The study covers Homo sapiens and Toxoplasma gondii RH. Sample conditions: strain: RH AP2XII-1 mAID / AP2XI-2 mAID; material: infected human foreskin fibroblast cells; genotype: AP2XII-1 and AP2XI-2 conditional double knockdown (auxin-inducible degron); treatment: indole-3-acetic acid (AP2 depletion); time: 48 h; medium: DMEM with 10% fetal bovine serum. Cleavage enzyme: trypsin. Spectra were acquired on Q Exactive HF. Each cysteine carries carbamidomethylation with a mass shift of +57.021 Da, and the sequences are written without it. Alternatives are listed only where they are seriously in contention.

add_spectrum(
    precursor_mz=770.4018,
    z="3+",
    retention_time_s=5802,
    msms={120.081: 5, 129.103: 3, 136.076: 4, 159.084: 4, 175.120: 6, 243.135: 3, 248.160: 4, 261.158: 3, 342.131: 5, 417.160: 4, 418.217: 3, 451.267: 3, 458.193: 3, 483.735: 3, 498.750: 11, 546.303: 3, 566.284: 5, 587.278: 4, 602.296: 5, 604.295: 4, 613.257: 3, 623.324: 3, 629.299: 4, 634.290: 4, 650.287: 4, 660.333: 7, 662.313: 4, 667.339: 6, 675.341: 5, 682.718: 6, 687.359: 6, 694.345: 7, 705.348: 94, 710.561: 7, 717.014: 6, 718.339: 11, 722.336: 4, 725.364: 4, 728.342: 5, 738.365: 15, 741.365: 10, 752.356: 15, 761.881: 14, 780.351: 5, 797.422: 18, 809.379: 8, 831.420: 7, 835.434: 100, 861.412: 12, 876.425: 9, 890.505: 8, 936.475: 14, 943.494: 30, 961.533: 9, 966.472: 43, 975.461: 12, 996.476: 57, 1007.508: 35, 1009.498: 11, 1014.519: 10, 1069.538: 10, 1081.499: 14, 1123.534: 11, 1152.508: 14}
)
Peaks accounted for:
175.120 y1 +R
451.267 y3 +YI
566.284 y4 +D
667.339 y5 +T
738.365 y6 +A
835.434 y7 +P
418.217 y7(2+)
936.475 y8 +T
1007.508 y9 +A
890.505 b8
961.533 b9 +A
687.359 b13(2+)
342.131 int PED
417.160 int EDAT
136.076 imm(Y)
Peptide call: EKHPVSLVAPEDATPATDYIR
Confidence: 99%
Alternatives: -
Mods: none | Monoisotopic mass: 2308.1699 Da | Error: +5.9 ppm | Backbone bonds with an ion: 10 of 20 | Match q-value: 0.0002 | Observed mass: 2308.184 Da